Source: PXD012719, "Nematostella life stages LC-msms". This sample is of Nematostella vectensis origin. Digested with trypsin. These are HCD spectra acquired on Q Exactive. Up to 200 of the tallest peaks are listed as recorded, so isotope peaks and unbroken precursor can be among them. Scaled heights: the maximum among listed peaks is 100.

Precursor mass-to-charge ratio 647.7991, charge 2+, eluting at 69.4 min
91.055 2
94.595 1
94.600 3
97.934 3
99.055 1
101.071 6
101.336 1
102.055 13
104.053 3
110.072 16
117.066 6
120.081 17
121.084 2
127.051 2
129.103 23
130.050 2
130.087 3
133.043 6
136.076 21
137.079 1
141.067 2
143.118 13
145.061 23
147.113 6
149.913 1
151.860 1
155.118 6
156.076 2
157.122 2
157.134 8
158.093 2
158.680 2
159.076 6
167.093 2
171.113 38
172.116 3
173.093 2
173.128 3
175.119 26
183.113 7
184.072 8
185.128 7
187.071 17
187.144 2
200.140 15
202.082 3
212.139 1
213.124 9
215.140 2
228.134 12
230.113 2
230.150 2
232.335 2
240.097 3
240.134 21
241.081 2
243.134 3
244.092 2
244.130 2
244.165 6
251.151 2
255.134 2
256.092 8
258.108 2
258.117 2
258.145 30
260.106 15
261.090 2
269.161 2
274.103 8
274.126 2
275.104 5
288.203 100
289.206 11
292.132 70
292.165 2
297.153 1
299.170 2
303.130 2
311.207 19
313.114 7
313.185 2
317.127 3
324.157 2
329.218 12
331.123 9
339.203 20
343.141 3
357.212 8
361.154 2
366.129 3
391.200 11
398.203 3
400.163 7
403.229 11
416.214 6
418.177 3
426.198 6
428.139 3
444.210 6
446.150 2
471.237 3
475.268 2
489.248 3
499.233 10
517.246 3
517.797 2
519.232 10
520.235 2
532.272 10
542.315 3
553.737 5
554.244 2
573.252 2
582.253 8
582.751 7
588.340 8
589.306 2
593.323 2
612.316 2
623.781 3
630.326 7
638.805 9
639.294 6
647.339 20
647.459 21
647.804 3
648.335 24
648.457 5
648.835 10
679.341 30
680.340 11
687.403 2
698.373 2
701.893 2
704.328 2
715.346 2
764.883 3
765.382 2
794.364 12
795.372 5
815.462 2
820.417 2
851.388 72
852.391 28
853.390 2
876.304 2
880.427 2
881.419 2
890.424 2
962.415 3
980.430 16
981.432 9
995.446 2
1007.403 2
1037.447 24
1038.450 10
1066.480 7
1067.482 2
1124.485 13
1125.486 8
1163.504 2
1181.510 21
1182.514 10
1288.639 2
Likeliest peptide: LGSGEGDFEDIR
How sure: 99%
Runners-up: n/a
Mods: none | Elemental formula: C54H83N15O22 | Error: -0.0 ppm | Share of listed intensity explained: 54% | Bond coverage: 11 of 11 | Protein: Uncharacterized protein (NEMVEDRAFT_v1g115630, A7SEW2) | Position in protein: 316-327 | Organism: Nematostella vectensis | Precursor neutral mass: 1293.584 Da | Residues the ladder does not order: none
Fragment matches:
- E immonium, 102.055
- internal GS-CO, 117.066
- F immonium, 120.081
- F immonium iso1, 121.084
- internal GS-H2O, 127.051
- a(2), 143.118
- internal GS, 145.061
- y(1)-NH3, 158.093
- internal GE-CO, 159.076
- b(2), 171.113
- b(2) iso1, 172.116
- y(1), 175.119
- internal GSG-H2O, 184.072
- internal GE, 187.071
- internal GSG, 202.082
- a(3), 230.150
- b(3)-H2O, 240.134
- internal GEG, 244.092
- internal SGE-H2O, 256.092
- b(3), 258.145
- internal SGE, 274.103
- y(2), 288.203
- y(2) iso1, 289.206
- b(4)-H2O, 297.153
- internal GSGE, 331.123
- y(3), 403.229
- a(5), 416.214
- y(7)(2+), 426.198
- b(5), 444.210
- y(9)(2+), 519.232
- y(4), 532.272
- y(10)-H2O(2+), 553.737
- y(10)-H2O(2+) iso1, 554.244
- y(11)-H2O(2+), 582.253
- y(11)-H2O(2+) iso1, 582.751
- y(5), 679.341
- y(5) iso1, 680.340
- y(6), 794.364
- y(6) iso1, 795.372
- y(7), 851.388
- y(7) iso1, 852.391
- y(7) iso2, 853.390
- y(8)-H2O, 962.415
- y(8), 980.430
- y(8) iso1, 981.432
- b(10), 1007.403
- y(9), 1037.447
- y(9) iso1, 1038.450
- y(10), 1124.485
- y(10) iso1, 1125.486
- y(11)-H2O, 1163.504
- y(11), 1181.510
- y(11) iso1, 1182.514